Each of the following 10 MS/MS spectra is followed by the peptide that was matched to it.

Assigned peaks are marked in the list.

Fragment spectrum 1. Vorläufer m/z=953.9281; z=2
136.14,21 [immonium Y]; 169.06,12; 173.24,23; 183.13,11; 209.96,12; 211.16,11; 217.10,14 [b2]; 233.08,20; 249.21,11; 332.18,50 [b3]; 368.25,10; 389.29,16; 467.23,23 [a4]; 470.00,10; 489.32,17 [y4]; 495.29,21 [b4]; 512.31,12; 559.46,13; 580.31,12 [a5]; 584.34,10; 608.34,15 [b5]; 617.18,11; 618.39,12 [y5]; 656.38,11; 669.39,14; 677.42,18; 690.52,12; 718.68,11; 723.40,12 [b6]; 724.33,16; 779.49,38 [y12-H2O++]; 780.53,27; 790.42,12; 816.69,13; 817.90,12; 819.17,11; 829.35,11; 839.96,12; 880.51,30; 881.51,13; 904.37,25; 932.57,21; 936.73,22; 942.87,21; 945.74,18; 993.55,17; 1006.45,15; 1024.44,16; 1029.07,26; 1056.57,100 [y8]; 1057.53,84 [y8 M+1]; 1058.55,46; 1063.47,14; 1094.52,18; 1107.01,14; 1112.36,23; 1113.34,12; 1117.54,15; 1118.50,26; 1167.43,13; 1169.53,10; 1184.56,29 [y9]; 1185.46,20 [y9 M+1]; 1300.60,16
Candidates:
  TDDYLDQPC[+125.0477]LETVNR (90%)

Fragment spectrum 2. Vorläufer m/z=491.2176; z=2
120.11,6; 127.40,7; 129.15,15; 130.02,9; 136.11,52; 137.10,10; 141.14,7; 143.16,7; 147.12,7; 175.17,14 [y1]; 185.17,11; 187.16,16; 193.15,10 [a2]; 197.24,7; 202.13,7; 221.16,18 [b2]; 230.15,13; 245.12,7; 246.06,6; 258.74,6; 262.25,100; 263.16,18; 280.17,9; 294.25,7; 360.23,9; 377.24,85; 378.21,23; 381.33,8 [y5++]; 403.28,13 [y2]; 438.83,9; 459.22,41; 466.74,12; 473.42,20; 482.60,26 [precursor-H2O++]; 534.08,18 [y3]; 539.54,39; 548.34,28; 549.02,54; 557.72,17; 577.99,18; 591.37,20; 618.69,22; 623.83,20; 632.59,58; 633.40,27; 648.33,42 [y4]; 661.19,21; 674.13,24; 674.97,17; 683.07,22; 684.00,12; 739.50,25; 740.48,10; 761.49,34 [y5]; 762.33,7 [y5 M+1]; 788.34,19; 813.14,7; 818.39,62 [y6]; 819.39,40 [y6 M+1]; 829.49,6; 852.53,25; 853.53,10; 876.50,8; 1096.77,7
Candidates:
  YGLNMC[+125.0477]R (90%)

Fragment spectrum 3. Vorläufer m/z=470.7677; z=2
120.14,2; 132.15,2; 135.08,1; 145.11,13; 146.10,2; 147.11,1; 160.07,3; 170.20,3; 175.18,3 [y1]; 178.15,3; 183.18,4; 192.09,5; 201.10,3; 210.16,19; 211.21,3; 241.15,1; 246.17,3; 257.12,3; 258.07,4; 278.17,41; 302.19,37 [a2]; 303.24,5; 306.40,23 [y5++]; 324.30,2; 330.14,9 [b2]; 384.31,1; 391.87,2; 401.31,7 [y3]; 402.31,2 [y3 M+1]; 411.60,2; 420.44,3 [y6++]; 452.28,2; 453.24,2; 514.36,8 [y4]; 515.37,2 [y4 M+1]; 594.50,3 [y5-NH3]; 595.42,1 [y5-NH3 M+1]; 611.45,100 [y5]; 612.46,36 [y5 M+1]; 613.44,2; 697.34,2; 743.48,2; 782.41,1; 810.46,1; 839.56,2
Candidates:
  TC[+125.0477]PLLLR (90%)

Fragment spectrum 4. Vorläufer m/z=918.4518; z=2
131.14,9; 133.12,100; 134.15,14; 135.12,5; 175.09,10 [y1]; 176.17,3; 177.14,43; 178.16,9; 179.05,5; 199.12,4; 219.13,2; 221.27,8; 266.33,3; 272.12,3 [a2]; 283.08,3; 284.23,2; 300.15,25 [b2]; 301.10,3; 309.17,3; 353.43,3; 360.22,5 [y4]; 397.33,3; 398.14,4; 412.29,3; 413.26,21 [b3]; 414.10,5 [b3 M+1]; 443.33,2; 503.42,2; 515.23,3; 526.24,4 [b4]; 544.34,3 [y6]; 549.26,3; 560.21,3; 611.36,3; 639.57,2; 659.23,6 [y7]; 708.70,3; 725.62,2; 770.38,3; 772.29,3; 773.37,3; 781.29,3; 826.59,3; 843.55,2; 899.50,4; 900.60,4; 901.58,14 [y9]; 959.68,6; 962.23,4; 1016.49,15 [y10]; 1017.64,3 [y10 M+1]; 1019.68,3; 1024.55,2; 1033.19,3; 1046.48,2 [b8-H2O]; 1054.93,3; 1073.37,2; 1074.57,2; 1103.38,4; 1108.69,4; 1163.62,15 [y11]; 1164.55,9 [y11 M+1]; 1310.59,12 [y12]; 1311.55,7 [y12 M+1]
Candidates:
  AC[+125.0477]LIFFDEIDAIGGAR (90%)

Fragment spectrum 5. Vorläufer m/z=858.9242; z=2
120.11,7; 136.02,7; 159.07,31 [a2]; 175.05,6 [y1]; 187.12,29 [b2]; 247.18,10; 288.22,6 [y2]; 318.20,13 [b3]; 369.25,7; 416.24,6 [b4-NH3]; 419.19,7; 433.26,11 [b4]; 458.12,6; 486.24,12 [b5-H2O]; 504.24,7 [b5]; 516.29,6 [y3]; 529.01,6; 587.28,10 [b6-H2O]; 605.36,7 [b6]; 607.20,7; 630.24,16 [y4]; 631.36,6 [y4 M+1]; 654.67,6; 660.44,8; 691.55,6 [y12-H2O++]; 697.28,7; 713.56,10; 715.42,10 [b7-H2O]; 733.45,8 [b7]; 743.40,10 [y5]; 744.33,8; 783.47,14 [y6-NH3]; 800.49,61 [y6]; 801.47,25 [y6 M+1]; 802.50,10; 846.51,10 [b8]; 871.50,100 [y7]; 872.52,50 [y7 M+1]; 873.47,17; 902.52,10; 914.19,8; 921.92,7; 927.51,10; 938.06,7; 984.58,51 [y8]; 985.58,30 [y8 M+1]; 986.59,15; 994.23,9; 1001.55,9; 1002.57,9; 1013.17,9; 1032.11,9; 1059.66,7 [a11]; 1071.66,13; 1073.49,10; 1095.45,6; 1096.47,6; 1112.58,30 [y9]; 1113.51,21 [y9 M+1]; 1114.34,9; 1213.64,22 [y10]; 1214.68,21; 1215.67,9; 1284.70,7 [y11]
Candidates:
  SVMDATQIAGLNC[+125.0477]LR (90%)

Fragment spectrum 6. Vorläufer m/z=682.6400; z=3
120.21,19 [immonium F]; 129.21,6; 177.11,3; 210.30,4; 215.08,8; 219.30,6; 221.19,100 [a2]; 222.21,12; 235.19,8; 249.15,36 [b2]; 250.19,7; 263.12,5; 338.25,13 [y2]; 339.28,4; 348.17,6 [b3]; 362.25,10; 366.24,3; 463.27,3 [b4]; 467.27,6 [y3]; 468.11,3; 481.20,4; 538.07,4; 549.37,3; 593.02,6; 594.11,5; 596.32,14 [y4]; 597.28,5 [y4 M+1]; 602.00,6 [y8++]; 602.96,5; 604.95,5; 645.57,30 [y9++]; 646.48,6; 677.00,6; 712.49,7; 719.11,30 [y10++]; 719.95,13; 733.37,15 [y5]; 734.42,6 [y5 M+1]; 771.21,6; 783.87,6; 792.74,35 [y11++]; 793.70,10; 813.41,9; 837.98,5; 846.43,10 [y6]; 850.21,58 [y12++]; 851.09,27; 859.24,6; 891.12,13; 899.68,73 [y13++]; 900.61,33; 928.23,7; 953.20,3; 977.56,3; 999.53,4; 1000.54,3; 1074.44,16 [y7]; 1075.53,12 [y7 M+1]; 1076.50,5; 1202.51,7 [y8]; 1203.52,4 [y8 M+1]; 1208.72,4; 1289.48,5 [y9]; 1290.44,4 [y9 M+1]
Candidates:
  TFVDFFSQC[+125.0477]LHEEYR (90%)

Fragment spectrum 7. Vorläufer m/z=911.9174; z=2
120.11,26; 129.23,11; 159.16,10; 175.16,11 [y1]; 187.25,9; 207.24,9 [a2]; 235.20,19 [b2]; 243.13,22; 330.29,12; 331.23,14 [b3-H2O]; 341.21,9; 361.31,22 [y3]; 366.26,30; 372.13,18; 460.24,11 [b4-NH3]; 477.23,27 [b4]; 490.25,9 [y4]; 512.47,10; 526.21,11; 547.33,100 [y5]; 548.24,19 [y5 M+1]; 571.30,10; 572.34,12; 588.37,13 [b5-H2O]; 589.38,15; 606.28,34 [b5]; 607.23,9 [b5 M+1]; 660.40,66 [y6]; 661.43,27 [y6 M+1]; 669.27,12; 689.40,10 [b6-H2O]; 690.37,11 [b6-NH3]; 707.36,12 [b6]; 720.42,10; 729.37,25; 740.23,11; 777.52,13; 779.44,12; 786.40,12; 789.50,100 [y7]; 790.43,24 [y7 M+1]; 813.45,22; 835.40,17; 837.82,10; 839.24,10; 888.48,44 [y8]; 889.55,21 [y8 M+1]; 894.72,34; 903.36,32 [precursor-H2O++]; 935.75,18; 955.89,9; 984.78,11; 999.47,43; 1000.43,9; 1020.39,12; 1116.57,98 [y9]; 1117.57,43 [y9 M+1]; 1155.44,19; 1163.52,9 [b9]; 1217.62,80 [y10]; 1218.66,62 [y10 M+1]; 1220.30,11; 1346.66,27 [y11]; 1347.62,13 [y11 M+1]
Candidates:
  FSNQETC[+125.0477]VEIGESVR (90%)

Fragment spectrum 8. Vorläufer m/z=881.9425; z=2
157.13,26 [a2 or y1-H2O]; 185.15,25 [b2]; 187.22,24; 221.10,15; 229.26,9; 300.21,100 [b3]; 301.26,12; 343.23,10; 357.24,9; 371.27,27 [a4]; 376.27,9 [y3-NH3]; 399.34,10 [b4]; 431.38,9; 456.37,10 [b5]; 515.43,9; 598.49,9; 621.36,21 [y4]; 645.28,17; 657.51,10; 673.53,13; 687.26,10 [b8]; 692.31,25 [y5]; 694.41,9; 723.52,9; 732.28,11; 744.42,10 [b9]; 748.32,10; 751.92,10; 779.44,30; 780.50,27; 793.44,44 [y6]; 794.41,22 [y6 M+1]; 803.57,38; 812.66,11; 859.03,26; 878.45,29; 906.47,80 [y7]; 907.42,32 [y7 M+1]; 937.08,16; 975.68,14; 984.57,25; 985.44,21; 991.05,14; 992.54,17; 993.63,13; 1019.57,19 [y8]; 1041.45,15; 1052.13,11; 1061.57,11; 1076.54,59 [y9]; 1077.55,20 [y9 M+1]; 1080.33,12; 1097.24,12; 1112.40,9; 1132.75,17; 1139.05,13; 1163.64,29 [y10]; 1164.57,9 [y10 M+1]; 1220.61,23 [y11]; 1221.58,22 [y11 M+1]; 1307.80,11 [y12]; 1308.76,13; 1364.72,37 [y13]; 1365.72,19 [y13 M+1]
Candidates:
  ALDVGSGSGILTAC[+125.0477]FAR (90%)

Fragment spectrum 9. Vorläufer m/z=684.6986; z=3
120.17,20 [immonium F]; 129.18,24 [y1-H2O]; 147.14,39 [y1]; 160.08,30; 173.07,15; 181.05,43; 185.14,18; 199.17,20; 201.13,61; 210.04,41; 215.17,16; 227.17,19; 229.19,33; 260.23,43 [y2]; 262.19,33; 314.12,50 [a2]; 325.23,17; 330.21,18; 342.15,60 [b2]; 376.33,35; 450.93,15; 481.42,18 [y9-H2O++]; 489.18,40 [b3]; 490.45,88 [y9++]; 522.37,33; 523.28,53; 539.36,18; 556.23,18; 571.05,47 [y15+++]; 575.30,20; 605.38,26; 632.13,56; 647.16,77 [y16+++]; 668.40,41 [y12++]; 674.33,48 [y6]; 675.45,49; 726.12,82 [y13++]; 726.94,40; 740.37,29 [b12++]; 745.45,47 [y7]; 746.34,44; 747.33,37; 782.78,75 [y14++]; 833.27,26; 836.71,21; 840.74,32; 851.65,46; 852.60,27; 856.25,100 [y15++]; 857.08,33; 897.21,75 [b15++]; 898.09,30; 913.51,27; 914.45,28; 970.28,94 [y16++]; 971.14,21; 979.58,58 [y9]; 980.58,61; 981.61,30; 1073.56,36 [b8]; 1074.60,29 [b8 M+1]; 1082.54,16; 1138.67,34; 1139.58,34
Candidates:
  LC[+125.0477]FLDKVEPHATIAEIK (90%)

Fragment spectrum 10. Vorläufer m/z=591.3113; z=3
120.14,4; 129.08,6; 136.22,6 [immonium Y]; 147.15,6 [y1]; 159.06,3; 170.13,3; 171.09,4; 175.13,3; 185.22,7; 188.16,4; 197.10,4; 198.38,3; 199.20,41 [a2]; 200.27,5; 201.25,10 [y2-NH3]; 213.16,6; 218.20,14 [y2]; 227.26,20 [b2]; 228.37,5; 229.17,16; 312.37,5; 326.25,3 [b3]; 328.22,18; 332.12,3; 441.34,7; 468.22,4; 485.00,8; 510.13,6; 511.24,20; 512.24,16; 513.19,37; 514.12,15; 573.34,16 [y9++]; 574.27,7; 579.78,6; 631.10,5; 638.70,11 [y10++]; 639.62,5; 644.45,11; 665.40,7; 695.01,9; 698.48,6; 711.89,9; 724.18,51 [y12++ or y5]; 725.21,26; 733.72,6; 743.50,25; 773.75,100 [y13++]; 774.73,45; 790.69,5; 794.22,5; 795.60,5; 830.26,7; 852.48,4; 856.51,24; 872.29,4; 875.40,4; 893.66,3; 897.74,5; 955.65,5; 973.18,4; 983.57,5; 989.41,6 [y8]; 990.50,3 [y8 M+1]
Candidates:
  LIVGLMRPPAYC[+125.0477]DAK (90%)

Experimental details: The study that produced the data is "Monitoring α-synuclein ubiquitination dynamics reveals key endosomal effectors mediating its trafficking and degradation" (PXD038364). The sample derives from Homo sapiens. Anti-alpha-synuclein immunoprecipitation, on-bead reduction, iodoacetamide alkylation, SMART Digest trypsin at 70°C; nanoLC on 50 cm EasySpray column, 60 min gradient; Orbitrap Fusion Lumos or Q Exactive, HCD with ion trap MS2, label-free MaxQuant quantification. Proteolysis: trypsin. Fragment tolerance: 0.5 m/z.